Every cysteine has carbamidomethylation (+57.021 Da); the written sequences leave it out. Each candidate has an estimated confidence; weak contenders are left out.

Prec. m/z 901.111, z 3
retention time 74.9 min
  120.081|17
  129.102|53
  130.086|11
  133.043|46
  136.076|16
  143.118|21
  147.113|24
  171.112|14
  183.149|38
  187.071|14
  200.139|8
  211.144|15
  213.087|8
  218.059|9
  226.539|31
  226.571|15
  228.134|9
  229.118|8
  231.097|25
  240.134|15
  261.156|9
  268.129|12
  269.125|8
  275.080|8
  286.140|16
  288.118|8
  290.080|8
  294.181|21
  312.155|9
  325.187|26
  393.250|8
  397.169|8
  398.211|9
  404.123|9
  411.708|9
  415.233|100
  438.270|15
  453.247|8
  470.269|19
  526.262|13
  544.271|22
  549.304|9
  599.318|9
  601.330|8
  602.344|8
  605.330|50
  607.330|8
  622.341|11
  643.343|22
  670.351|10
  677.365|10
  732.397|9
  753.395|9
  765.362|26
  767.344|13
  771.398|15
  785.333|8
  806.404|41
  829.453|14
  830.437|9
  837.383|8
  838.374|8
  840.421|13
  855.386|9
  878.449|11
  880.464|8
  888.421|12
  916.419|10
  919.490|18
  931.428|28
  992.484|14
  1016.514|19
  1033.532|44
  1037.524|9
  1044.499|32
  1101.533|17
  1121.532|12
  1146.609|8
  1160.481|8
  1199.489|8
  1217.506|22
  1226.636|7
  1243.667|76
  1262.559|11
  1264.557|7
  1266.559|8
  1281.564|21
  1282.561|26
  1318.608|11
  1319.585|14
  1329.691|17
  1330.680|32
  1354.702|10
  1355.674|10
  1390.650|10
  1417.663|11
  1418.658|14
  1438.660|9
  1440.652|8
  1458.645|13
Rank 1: EGVEPTGNAM[+15.9949]GTGIQPINLYVEPGNK, almost certain
PTMs: oxidation on M10; Elemental formula: C116H185N31O41S; Calculated monoisotopic mass: 2700.3065 Da; Share of listed intensity explained: 42%; Source protein: Zn-dependent protease-like protein (Ferpe_1908, H9UEL4); Location: 315-340; Species: Fervidobacterium pennivorans; Neutral mass: 2700.311 Da; Order not fixed by the main ion series: E1-G2, E4-G7, N8-A9, M10-T12, I14-Q15, P23-G24
Assignments: 129.102 y1-H2O; 130.086 y1-NH3; 136.076 imm. Y; 147.113 y1; 187.071 b2; 261.156 y2; 268.129 b3-H2O; 269.125 int PGN; 286.140 b3; 325.187 int PIN; 397.169 b4-H2O; 415.233 y4; 438.270 int PINL; 453.247 int QPIN; 526.262 y5-H2O; 544.271 y5; 601.330 int PINLY; 622.341 y11 2+; 643.343 y6; 677.365 y12-H2O 2+; 806.404 y7; 837.383 b9-H2O; 855.386 b9; 919.490 y8; 1016.514 y19 2+; 1033.532 y9; 1146.609 y10; 1160.481 b12; 1199.489 b13-H2O; 1217.506 b13; 1226.636 y11-NH3; 1243.667 y11; 1354.702 y12-NH3; 1440.652 b15-H2O; 1458.645 b15
Likely co-fragmented peptide: VRVDEATCIGCGVCENLCPDVFK [z=3] - 294.181 y2; 393.250 y3; 470.269 b4; 599.318 b5; 605.330 y5; 670.351 b6; 765.362 y6; 771.398 b7; 878.449 y7; 931.428 b8; 992.484 y8; 1101.533 b10; 1121.532 y9; 1281.564 y10; 1417.663 b13

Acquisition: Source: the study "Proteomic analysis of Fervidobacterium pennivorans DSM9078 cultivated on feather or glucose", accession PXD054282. The specimen is from Fervidobacterium pennivorans DSM 9078. Experimental condition: strain: DSM 9078; genome: CP003260. The sample was digested using trypsin. The peptides were measured on Orbitrap Exploris 480.